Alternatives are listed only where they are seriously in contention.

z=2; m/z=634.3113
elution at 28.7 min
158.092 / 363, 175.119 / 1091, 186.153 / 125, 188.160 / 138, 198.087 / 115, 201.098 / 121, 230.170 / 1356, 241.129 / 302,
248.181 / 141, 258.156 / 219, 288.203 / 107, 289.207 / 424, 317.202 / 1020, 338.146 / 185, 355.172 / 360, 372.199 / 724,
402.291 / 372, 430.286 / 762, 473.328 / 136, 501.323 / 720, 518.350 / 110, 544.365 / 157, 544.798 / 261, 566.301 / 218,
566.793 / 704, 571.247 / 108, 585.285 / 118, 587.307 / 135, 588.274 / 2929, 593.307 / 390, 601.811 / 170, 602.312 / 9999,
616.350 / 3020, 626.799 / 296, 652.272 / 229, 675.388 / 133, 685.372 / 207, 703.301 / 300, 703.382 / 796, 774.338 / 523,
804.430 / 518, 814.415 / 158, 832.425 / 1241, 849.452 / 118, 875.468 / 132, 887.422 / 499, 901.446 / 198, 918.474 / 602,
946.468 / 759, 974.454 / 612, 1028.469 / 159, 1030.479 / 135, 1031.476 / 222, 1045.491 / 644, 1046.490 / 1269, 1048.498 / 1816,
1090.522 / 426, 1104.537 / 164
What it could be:
  [TMT6plex]-SLADSENM[Oxidation]R (99%)
Formula: C47[13C]4H87N14[15N]O20S; Theoretical neutral mass: 1266.6077 Da; Mass error: +0.3 ppm; Share of listed intensity explained: 74%; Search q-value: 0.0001; Order taken from the database: none
Peak assignments:
| m/z | ion |
|---|---|
| 175.119 | y1 |
| 652.272 | y5 |
| 317.202 | b1 |
| 430.286 | b2 |
| 501.323 | b3 |
| 616.350 | b4 |
| 703.382 | b5 |
| 832.425 | b6 |
| 946.468 | b7 |
| 158.092 | y1-NH3 |
| 258.156 | y2-CH4SO |
| 372.199 | y3-CH4SO |
| 588.274 | y5-CH4SO |
| 703.301 | y6-CH4SO |
| 774.338 | y7-CH4SO |
| 887.422 | y8-CH4SO |
| 685.372 | b5-H2O |
| 814.415 | b6-H2O |
| 289.207 | a1 |
| 402.291 | a2 |
| 473.328 | a3 |
| 675.388 | a5 |
| 804.430 | a6 |
| 918.474 | a7 |
| 602.312 | precursor-CH4SO(2+) |
| 230.170 | whole tag |

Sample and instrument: Sample source (organism): Drosophila melanogaster. Digestion protease: trypsin. The measurements used Orbitrap Fusion as the mass spectrometer and HCD for fragmentation.